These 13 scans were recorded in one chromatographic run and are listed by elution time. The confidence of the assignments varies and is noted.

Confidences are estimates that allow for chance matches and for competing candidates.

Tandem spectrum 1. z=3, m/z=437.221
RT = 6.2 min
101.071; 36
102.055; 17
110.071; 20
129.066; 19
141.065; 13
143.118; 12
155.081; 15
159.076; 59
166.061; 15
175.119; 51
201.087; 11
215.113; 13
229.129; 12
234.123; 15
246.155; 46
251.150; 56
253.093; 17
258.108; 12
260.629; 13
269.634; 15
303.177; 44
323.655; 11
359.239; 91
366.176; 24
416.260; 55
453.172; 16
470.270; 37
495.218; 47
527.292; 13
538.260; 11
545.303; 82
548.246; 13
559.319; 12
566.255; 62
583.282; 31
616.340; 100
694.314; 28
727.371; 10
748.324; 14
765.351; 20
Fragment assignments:
y1: 175.12
y2: 246.16
y3: 359.24
y4: 545.30
y5: 616.34
b2: 251.15
b3: 366.18
b4: 495.22
b5: 566.26
b6: 694.31
b7: 765.35
y2-NH3: 229.13
y4-H2O: 527.29
y6-NH3: 727.37
b5-H2O: 548.25
b7-NH3: 748.32
a5: 538.26
int EA: 201.09
int HD: 253.09
int AE(cam): 258.11
int HDEA: 453.17
Imm-Q: 101.07
Imm-E: 102.06
Imm-H: 110.07
Possible peptides:
* IHDEAQAE(cam)LAR | 75%
Neutral mass: 1308.641 Da

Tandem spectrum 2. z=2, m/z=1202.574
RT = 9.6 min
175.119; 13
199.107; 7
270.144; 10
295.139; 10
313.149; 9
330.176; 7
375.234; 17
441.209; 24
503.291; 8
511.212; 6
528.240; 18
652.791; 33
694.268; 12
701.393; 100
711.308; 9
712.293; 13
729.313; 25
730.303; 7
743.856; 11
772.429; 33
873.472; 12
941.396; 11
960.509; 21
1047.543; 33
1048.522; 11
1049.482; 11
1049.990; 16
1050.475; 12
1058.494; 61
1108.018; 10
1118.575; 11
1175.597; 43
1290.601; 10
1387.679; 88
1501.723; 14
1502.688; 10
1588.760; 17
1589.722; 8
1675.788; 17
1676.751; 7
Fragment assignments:
y1: 175.12
y3: 375.23
y4: 503.29
y6: 701.39
y7: 772.43
y8: 873.47
y9: 960.51
y10: 1047.54
y11: 1118.58
y12: 1175.60
y14: 1387.68
y15: 1501.72
y16: 1588.76
y17: 1675.79
y21^2+: 1058.49
y22^2+: 1108.02
y21-H2O^2+: 1049.48
y21-NH3^2+: 1049.99
b3-H2O: 270.14
int PT: 199.11
int PTN-H2O: 295.14
int PTN: 313.15
int PTNQ: 441.21
int PTNQS: 528.24
Possible peptides:
* STVPTNQSSNPDGASSTAPTQSLR isolated at M+1 | 99%
PTMs: none | Elemental formula: C96H159N31O41 | Share of listed intensity explained: 76% | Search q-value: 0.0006 | Neutral mass: 2403.133 Da (M+1 peak)

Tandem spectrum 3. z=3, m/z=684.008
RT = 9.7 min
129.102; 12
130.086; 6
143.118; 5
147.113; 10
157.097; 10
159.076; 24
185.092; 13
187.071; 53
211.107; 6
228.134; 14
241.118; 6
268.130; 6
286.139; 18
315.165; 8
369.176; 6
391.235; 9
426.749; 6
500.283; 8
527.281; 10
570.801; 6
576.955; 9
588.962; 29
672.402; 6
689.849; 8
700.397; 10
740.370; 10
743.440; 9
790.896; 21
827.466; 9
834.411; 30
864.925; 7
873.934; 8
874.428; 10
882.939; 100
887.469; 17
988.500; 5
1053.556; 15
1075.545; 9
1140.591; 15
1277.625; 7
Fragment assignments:
y1: 147.11
y3: 391.24
y7: 887.47
y9: 1075.55
y12^2+: 689.85
y13^2+: 740.37
y14^2+: 790.90
y15^2+: 834.41
y16^2+: 882.94
y16^3+: 588.96
b2: 187.07
b3: 286.14
y1-H2O: 129.10
y1-NH3: 130.09
y16-H2O^2+: 873.93
b3-H2O: 268.13
a2: 159.08
int PS-CO: 157.10
int PS: 185.09
y16-H2O^2+ isotope: 874.43
Possible peptides:
* DAVPSTTTTTSTPNRQ(deam)PFK | 55%
* DAVPSTTTTTSTPN(deam)RQPFK | 40%
The doubt is over which residue is modified.
Neutral mass: 2049.002 Da

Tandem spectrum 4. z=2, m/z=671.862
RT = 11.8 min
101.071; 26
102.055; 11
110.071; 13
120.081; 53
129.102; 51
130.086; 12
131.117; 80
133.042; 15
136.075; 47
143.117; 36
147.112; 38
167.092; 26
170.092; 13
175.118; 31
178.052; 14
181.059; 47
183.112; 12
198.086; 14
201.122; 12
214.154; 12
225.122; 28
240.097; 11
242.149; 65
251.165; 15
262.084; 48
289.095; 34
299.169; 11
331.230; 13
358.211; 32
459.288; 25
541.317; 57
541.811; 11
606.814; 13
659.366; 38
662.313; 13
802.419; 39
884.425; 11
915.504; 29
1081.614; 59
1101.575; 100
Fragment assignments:
y1: 147.11
y3: 331.23
y4: 459.29
y6: 659.37
y7: 802.42
y8: 915.50
y10: 1101.58
b2: 242.15
b3: 299.17
b8: 884.43
y1-H2O: 129.10
y1-NH3: 130.09
y2-NH3: 201.12
b2-NH3: 225.12
a2: 214.15
Imm-Q: 101.07
Imm-E: 102.06
Possible peptides:
* LQGELE(me)AEQLAK | 90%
PTMs: methylation on E6 | Elemental formula: C58H99N15O21 | Share of listed intensity explained: 43% | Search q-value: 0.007 | Neutral mass: 1341.709 Da

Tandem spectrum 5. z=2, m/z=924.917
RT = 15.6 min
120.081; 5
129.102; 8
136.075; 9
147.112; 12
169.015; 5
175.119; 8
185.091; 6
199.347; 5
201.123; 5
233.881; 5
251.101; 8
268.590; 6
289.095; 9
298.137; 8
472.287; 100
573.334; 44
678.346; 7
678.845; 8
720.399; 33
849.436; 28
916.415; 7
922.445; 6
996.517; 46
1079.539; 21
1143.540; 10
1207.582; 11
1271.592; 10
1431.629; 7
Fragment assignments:
y1: 175.12
y4: 472.29
y5: 573.33
y6: 720.40
y7: 849.44
y8: 996.52
y9: 1143.54
y10: 1271.59
y11: 1431.63
y9-CH4SO: 1079.54
b3-H2O: 298.14
int PS: 185.09
int SI: 201.12
int C(cam)Q: 289.10
Imm-F: 120.08
Possible peptides:
* VDTTC(cam)QM(ox)FEFTPSIR isolated at M+1 | 99%
PTMs: carbamidomethylation on C5 and oxidation on M7 | Elemental formula: C79H122N20O27S2 | Share of listed intensity explained: 78% | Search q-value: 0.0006 | Neutral mass: 1847.819 Da (M+1 peak)

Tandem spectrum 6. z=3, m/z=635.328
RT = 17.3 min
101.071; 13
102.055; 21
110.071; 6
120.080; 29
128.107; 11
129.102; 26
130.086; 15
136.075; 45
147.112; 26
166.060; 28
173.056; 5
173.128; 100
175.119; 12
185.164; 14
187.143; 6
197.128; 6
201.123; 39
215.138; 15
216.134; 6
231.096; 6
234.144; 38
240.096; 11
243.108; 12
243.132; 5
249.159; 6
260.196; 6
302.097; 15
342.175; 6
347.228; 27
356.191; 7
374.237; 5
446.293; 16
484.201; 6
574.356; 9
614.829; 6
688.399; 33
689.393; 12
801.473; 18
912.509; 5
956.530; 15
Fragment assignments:
y1: 147.11
y2: 234.14
y3: 347.23
y4: 446.29
y5: 574.36
y6: 688.40
y7: 801.47
b2: 201.12
y1-H2O: 129.10
y1-NH3: 130.09
y2-H2O: 216.13
y4-NH3^2+: 215.14
y8-NH3: 912.51
b5-H2O: 484.20
a2: 173.13
int GD: 173.06
int TE: 231.10
int NQ: 243.11
int EL: 243.13
int GDE: 302.10
int NQV: 342.18
int QLN: 356.19
Imm-Q: 101.07
Imm-E: 102.06
Possible peptides:
* SIGDELTEEQLNQVISK isolated at M+1 | 99%
PTMs: none | Elemental formula: C80H135N21O32 | Share of listed intensity explained: 68% | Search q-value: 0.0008 | Neutral mass: 1902.962 Da (M+1 peak)

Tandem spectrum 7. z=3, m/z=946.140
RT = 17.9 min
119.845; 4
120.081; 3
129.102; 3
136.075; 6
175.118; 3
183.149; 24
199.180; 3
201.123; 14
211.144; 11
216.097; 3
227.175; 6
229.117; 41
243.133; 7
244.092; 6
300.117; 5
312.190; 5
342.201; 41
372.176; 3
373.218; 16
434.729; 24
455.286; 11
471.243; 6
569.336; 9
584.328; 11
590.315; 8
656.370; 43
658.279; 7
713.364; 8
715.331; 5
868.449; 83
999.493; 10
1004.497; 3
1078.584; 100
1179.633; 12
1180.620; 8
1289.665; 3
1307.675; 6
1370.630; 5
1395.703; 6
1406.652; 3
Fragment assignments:
y1: 175.12
y3: 373.22
y5: 569.34
y6: 656.37
y8: 868.45
y8^2+: 434.73
y10: 1078.58
y11: 1179.63
y11^2+: 590.32
b2: 229.12
b3: 342.20
b4: 455.29
b5: 584.33
b6: 713.36
b9: 999.49
b12: 1370.63
a2: 201.12
int PI-CO: 183.15
int LI-CO: 199.18
int PI: 211.14
int SQ: 216.10
int LI: 227.18
int LE: 243.13
int NE: 244.09
int PDS: 300.12
int TPI: 312.19
int LEE: 372.18
Possible peptides:
* DLILEESQAQNEASGATPIPDSPVPTR isolated at M+1 | 99%
PTMs: none | Elemental formula: C120H195N33O46 | Share of listed intensity explained: 89% | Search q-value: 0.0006 | Neutral mass: 2835.398 Da (M+1 peak)

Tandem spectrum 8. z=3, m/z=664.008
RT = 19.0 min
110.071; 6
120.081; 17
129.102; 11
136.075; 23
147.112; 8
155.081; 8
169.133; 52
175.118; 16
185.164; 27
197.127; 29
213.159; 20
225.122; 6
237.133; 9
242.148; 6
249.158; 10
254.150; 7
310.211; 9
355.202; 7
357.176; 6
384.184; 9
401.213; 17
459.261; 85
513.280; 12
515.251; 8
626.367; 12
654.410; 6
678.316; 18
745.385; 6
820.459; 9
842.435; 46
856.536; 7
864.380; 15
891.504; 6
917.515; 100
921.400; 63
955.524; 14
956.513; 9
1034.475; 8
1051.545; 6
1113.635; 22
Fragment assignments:
y1: 175.12
y3: 401.21
y4: 515.25
y5: 678.32
y7: 864.38
y8: 921.40
y9: 1034.48
b2: 237.13
b4: 513.28
b5: 626.37
b7: 842.44
b8: 955.52
y3-NH3: 384.18
b6-H2O^2+: 355.20
int LGGE: 357.18
Imm-H: 110.07
Imm-Y: 136.08
Possible peptides:
* HVLYLTDLLGGEYNPER isolated at M+1 | 99%
PTMs: none | Elemental formula: C90H137N23O28 | Share of listed intensity explained: 38% | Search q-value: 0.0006 | Neutral mass: 1989.002 Da (M+1 peak)

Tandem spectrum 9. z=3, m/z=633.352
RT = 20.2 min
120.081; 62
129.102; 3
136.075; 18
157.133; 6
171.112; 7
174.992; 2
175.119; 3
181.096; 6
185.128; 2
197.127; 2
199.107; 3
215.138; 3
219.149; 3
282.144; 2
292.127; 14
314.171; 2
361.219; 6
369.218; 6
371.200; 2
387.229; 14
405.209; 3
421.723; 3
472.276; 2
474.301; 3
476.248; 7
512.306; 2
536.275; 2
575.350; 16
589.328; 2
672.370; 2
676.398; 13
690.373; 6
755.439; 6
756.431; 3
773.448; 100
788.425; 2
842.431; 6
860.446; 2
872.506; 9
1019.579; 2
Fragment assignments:
y1: 175.12
y3: 361.22
y4: 474.30
y5: 575.35
y6: 676.40
y7: 773.45
y7^2+: 387.23
y8: 872.51
y9: 1019.58
b2: 292.13
b3: 405.21
b4: 476.25
b5: 589.33
b6: 690.37
y7-H2O: 755.44
y7-NH3: 756.43
b6-H2O: 672.37
b8-H2O: 860.45
int LA-CO: 157.13
int PT-CO: 171.11
int PT-H2O: 181.10
int LA: 185.13
int VP: 197.13
int PT: 199.11
int LT: 215.14
int PTTLV: 512.31
Imm-F: 120.08
Imm-Y: 136.08
Possible peptides:
* YQLALTSTFVPTTLVSR isolated at M+1 | 99%
PTMs: none | Elemental formula: C87H141N21O26 | Share of listed intensity explained: 91% | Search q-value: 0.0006 | Neutral mass: 1897.034 Da (M+1 peak)

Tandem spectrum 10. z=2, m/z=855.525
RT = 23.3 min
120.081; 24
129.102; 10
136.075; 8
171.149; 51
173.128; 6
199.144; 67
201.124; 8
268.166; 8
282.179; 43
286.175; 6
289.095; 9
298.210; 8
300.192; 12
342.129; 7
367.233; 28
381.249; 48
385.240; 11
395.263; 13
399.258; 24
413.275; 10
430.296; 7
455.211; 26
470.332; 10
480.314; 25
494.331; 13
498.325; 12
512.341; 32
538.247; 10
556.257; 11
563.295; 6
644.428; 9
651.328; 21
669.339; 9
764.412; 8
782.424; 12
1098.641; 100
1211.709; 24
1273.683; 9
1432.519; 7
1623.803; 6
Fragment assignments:
y4: 430.30
y6: 644.43
y10: 1098.64
y11: 1211.71
b2: 199.14
b3: 298.21
b4: 385.24
b5: 498.33
y1-H2O: 129.10
y2-NH3: 201.12
y3-NH3: 300.19
y4-NH3: 413.28
b4-H2O: 367.23
b5-H2O: 480.31
a2: 171.15
a5: 470.33
int VVS-H2O: 268.17
int VVS: 286.18
int PDE: 342.13
int VVSL: 399.26
int LPDE: 455.21
int PDELT: 556.26
int PDELTI: 669.34
Possible peptides:
* VVVSLLPDELTILVAK isolated at M+1 | 90%
PTMs: none | Elemental formula: C80H141N17O23 | Share of listed intensity explained: 64% | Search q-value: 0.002 | Neutral mass: 1709.035 Da (M+1 peak)

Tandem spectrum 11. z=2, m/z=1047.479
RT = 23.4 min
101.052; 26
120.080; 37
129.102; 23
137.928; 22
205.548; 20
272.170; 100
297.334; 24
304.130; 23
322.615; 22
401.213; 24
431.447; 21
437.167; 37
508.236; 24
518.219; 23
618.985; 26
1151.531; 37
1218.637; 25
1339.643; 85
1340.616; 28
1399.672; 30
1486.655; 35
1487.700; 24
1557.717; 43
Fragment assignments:
y2: 272.17
y3: 401.21
y9: 1151.53
y11: 1339.64
y13: 1557.72
b4: 437.17
b3-H2O: 304.13
b5-H2O: 518.22
Imm-F: 120.08
Possible peptides:
* SSFDVAFSTVNQFFDEPR isolated at M+1 | 90%
PTMs: none | Elemental formula: C95H133N23O31 | Share of listed intensity explained: 54% | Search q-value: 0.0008 | Neutral mass: 2092.943 Da (M+1 peak)

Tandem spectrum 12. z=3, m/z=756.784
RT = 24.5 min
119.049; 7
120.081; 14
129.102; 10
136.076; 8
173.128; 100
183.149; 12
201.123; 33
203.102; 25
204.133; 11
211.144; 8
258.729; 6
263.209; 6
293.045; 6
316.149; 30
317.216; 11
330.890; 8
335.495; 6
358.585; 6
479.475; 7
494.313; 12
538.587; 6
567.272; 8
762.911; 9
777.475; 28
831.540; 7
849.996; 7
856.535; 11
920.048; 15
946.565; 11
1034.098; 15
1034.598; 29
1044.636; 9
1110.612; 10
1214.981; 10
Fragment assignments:
y2: 204.13
y3: 317.22
y7: 777.48
y9^2+: 494.31
y10: 1044.64
y17^2+: 920.05
y19^2+: 1034.10
b2: 201.12
b3: 316.15
b10: 1110.61
y1-H2O: 129.10
a2: 173.13
int PI-CO: 183.15
int PI: 211.14
Imm-F: 120.08
y19^2+ isotope: 1034.60
Possible peptides:
* SIDIETRPVVLGPISFLLLGK isolated at M+1 | 90%
PTMs: none | Elemental formula: C106H179N25O29 | Share of listed intensity explained: 69% | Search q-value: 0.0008 | Neutral mass: 2267.330 Da (M+1 peak)

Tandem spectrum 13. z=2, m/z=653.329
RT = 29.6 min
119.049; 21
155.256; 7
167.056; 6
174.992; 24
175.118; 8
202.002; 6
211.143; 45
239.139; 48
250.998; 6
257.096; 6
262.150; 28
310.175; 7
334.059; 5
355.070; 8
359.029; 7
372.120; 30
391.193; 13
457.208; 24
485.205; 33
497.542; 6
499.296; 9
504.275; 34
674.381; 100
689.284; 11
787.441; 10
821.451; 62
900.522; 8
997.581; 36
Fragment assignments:
y1: 175.12
y2: 262.15
y3: 391.19
y4: 504.28
y6: 674.38
y7: 821.45
b2: 257.10
b3: 372.12
b4: 485.21
a4: 457.21
Possible peptides:
* C(pyrocam)LDLFGLLESR | 75%
Neutral mass: 1304.643 Da

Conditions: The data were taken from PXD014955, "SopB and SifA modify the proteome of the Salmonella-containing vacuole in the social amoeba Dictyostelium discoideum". Species in the dataset: Dictyostelium discoideum and Salmonella enterica subsp. enterica serovar Typhimurium str. 14028S. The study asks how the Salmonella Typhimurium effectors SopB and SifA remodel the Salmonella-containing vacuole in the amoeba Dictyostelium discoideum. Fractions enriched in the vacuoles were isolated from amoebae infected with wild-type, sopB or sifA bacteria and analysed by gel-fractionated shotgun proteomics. The protease used was trypsin. Data were collected with HCD fragmentation on Q Exactive.